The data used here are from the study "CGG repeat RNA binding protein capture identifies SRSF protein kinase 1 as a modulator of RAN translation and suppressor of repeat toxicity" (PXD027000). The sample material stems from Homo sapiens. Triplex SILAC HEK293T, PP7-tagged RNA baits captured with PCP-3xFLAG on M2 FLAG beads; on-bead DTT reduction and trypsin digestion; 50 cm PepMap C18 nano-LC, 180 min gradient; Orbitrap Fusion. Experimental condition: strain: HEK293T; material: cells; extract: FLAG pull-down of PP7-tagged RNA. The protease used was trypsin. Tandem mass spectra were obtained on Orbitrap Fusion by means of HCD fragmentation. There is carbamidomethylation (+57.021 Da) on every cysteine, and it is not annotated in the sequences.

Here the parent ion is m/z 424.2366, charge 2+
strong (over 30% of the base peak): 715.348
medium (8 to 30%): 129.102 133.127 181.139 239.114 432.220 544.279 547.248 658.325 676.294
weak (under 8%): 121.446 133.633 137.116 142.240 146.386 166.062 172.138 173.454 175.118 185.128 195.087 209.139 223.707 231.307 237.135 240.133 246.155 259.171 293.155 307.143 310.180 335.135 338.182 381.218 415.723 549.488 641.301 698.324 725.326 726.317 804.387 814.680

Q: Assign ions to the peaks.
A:
* 172.138 = b2-H2O
* 181.139 = y1
* 293.155 = y2-NH3
* 310.180 = y2
* 335.135 = int(GNY)
* 381.218 = y3
* 415.723 = p-NH3^2
* 544.279 = y4
* 641.301 = y5-NH3
* 658.325 = y5
* 698.324 = y6-NH3
* 715.348 = y6

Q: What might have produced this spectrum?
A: K(+4)GNYAER(+6) [0.99]